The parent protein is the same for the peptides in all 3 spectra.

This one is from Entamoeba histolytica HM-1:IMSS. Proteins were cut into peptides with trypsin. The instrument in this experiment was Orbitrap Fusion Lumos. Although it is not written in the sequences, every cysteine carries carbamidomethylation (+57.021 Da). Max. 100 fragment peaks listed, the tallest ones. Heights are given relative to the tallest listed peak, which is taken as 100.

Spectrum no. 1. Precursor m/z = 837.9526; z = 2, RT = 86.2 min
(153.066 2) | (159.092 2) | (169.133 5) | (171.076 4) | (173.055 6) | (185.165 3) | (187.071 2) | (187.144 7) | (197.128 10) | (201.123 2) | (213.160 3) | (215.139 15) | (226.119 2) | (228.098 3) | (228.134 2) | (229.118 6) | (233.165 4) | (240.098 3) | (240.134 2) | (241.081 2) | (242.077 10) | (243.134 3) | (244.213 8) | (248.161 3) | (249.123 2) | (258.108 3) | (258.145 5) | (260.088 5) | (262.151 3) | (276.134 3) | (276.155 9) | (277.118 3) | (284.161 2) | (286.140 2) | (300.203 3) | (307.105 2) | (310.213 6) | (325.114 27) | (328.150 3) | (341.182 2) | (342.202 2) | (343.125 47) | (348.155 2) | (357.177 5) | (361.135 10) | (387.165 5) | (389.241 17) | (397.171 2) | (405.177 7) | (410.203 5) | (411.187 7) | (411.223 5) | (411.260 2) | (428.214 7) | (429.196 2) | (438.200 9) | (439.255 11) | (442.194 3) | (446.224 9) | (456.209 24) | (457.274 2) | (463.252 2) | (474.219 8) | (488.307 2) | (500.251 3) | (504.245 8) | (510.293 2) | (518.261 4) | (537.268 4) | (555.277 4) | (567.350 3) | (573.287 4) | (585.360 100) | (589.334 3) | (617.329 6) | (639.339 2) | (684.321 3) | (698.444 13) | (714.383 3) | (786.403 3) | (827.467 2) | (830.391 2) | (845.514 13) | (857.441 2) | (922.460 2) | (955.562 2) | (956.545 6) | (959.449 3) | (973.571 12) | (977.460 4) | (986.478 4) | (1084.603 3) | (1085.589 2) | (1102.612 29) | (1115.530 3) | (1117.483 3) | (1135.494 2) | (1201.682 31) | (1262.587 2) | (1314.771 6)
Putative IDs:
1. DGSTIVEQFIPVLEK [high]
Fragment annotation:
mz,ion
169.13,int PV-CO
173.06,b2
185.17,int IV-CO
187.14,int TI-CO
197.13,int PV
201.12,int VE-CO
213.16,int IV
215.14,int TI
229.12,int VE
240.10,int EQ-H2O
242.08,b3-H2O
243.13,int LE
258.11,int EQ
258.15,y2-H2O
260.09,b3
276.13,int QF
276.16,y2
310.21,int IPV
342.20,int IVE
343.13,b4-H2O
357.18,int VEQ
361.14,b4
387.17,int EQF-H2O
389.24,y3
405.18,int EQF
439.26,int PVLE
446.22,a5
456.21,b5-H2O
474.22,b5
488.31,y4
504.25,int VEQF
518.26,int EQFI
555.28,b6-H2O
567.35,y5-H2O
573.29,b6
585.36,y5
684.32,b7-H2O
698.44,y6
830.39,b8
845.51,y7
955.56,y8-H2O
956.55,y8-NH3
959.45,b9-H2O
973.57,y8
977.46,b9
1084.60,y9-H2O
1085.59,y9-NH3
1102.61,y9
1201.68,y10
1314.77,y11

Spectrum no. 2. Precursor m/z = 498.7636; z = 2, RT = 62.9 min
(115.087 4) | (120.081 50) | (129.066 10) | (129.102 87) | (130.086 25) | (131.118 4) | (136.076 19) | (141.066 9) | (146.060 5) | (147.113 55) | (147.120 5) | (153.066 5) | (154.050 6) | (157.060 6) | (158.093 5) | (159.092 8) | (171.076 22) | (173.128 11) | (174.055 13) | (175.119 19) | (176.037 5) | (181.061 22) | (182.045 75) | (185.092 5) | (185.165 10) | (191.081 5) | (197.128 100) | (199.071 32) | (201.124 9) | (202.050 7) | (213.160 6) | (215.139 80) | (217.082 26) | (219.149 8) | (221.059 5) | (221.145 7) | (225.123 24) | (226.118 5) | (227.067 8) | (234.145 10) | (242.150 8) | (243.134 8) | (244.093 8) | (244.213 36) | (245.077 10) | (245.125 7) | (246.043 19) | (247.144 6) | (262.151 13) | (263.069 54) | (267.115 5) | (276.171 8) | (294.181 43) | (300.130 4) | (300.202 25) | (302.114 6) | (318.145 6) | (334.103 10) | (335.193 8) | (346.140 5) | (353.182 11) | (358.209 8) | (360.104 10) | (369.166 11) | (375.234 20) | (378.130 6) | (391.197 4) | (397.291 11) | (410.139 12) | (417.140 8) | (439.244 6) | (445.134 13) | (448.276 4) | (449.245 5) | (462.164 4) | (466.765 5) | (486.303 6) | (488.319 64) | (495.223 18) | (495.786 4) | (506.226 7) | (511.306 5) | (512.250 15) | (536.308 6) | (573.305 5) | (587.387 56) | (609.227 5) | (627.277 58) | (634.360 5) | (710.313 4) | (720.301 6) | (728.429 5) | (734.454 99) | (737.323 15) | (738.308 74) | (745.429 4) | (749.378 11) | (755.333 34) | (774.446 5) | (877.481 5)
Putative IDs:
1. DM[Oxidation]FVLLSR [high]
Fragment annotation:
mz,ion
120.08,imm F
158.09,y1-NH3
175.12,y1
199.07,b2-CH4SO
245.13,y2-NH3
262.15,y2
263.07,b2
346.14,b3-CH4SO
358.21,y3-NH3
375.23,y3
410.14,b3
466.77,parent-CH4SO++
488.32,y4
587.39,y5
734.45,y6

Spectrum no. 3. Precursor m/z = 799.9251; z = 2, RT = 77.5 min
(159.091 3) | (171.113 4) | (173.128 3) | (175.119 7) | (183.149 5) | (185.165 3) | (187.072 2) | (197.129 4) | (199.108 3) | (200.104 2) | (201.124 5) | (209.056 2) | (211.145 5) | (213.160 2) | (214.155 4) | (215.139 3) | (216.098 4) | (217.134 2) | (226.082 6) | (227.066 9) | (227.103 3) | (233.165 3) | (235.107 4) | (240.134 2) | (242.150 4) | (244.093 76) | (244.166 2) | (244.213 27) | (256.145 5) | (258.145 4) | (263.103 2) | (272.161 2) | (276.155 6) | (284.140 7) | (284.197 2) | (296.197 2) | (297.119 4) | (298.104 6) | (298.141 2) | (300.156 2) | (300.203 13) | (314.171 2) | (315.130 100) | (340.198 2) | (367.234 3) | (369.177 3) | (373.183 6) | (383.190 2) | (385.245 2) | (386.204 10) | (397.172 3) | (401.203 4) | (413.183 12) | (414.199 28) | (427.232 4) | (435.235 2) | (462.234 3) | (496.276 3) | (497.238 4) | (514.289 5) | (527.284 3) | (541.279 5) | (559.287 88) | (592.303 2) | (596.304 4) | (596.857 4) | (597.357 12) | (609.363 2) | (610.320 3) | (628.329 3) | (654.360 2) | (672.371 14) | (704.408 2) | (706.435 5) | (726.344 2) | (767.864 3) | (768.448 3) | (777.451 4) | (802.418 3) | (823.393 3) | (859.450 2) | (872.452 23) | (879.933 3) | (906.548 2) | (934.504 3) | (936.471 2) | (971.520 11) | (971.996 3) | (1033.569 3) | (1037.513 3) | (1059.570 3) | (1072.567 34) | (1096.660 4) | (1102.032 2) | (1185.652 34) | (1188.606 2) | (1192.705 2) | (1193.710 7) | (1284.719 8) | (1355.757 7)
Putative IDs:
1. DQAVITVAELPWEK [high]
Fragment annotation:
mz,ion
159.09,imm W
171.11,int AV
173.13,int TV-CO
183.15,int LP-CO
185.17,int VI-CO
197.13,int IT-H2O
200.10,int QA
201.12,int TV
211.15,int LP
213.16,int VI
215.14,int IT
216.10,a2
226.08,b2-H2O
227.07,b2-NH3
244.09,b2
256.15,int PW-CO
258.15,y2-H2O
272.16,int TVA
276.16,y2
284.14,int PW
284.20,int AVI
297.12,b3-H2O
298.10,b3-NH3
300.16,int VAE
314.17,int AEL
315.13,b3
385.25,int AVIT
386.20,a4
397.17,b4-NH3
401.20,int TVAE
413.18,int PWE
414.20,b4
462.23,y3
527.28,b5
541.28,y4-H2O
559.29,y4
610.32,b6-H2O
628.33,b6
654.36,y5-H2O
672.37,y5
872.45,y7
971.52,y8
1072.57,y9
1185.65,y10
1284.72,y11
1355.76,y12

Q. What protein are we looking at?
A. Ral GTPase-activating protein subunit alpha/beta N-terminal domain-containing protein (EHI_170170, C4M1D9).

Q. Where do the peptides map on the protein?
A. DMFVLLSR (498-505), DGSTIVEQFIPVLEK (514-528), DQAVITVAELPWEK (685-698).

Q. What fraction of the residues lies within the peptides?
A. The protein has 1114 residues and they cover 37 of them (3%).